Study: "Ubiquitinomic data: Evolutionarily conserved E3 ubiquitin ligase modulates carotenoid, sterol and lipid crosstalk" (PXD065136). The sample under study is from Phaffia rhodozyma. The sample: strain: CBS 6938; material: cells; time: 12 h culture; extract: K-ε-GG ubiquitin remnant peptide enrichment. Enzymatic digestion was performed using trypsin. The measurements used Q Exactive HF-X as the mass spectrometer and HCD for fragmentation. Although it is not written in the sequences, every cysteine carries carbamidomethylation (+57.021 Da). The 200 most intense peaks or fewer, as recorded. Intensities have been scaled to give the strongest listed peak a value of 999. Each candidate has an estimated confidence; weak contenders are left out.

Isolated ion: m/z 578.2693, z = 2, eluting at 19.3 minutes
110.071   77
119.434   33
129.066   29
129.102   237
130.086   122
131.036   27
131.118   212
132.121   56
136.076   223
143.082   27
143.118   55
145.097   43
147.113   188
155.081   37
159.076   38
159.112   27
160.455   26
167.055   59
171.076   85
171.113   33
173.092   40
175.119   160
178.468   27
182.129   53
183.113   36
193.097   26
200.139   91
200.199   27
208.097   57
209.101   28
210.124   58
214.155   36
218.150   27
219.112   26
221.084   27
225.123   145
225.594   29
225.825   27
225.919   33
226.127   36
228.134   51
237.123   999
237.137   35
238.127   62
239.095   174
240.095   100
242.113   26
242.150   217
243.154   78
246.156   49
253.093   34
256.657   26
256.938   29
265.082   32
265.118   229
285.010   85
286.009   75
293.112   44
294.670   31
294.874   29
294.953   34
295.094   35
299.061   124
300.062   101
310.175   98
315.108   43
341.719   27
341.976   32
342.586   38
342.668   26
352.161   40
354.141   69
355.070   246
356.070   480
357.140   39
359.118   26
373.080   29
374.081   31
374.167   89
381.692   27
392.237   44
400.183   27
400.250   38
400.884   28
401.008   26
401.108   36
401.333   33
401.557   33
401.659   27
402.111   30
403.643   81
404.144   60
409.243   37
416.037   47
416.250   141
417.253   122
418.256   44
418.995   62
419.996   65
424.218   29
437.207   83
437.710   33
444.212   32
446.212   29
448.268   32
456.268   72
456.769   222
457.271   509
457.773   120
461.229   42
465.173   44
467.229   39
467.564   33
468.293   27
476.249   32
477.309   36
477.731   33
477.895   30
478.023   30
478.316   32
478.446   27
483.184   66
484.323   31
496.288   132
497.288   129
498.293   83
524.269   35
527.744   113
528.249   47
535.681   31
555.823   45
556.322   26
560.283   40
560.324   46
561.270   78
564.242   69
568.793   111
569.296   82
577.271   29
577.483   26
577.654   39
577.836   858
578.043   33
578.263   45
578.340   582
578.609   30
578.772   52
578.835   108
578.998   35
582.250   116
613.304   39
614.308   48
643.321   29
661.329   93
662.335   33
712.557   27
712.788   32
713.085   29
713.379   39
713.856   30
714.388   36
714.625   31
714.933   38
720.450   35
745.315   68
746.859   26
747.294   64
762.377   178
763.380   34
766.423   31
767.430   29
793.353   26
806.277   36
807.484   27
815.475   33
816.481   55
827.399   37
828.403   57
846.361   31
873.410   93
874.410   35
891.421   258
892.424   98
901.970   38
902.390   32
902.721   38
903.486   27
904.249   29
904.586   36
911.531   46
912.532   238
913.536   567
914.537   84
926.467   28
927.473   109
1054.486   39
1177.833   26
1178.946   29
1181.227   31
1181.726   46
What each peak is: 147.113 [y1+] | 310.175 [y2+] | 409.243 [y3+] | 524.269 [y4+] | 661.329 [y5+] | 762.377 [y6+] | 381.692 [y6++] | 891.421 [y7+] | 446.212 [y7++] | 1054.486 [y8+] | 527.744 [y8++] | 265.118 [b2+] | 747.294 [b6+] | 846.361 [b7+] | 129.102 [y1-H2O+] | 130.086 [y1-NH3+] | 643.321 [y5-H2O+] | 873.410 [y7-H2O+] | 437.207 [y7-H2O++] | 237.123 [a2+] | 352.161 [int. HDV] | 354.141 [int. THD] | 483.184 [int. ETHD] | 110.071 [imm H] | 136.076 [imm Y] | 238.127 [a2+ M+1] | 437.710 [y7-H2O++ M+1] | 528.249 [y8++ M+1] | 662.335 [y5+ M+1] | 763.380 [y6+ M+1] | 874.410 [y7-H2O+ M+1] | 892.424 [y7+ M+1]
Ranking:
1. TYETHDVYK	secure, 99%
Modified residues: none; Elemental formula: C52H74N12O18; Precursor mass error: -0.3 ppm; Intensity explained: 24%; Bonds covered: 8 of 8; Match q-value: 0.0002; Organism: Phaffia rhodozyma; Neutral mass: 1154.524 Da; Residues whose order the peaks leave open: none
Apparently also in the isolation window: QVVDVHTEAR, 2+, precursor 577.30. Ions: 175.119 [y1+] | 228.134 [b2+] | 246.156 [y2+] | 476.249 [y4+] | 613.304 [y5+] | 827.399 [y7+] | 926.467 [y8+]